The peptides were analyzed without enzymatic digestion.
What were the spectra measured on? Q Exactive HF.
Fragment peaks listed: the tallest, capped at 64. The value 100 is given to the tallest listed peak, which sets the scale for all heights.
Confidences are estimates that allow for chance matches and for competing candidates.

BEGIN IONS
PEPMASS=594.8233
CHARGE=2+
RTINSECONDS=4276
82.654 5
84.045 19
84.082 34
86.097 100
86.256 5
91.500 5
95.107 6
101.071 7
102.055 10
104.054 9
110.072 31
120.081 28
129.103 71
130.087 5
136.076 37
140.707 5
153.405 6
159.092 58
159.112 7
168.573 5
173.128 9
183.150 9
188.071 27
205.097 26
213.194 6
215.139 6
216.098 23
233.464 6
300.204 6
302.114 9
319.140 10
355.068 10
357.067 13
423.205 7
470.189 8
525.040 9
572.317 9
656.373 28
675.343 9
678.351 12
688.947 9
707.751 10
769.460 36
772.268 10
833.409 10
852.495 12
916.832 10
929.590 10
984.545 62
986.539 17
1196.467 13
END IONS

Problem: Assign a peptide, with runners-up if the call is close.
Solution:
* KREELITNW [confident]

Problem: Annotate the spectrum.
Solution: [(84.045, "Imm-E-H2O"), (84.082, "Imm-K-NH3"), (86.097, "Imm-L/I"), (102.055, "Imm-E"), (159.092, "Imm-W"), (205.097, "y1"), (302.114, "y2-NH3"), (319.140, "y2"), (656.373, "b5"), (769.460, "b6"), (852.495, "b7-H2O"), (984.545, "b8")]

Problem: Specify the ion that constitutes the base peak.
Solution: At m/z 86.097 the ion is Imm-L/I, which denotes the immonium ion of leucine or isoleucine.

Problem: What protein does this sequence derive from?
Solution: Spectrin alpha chain, non-erythrocytic 1 (SPTAN1, Q13813), residues 335 to 343.

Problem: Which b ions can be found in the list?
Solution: b5, b6 and b8.

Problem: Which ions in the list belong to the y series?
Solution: y1 and y2.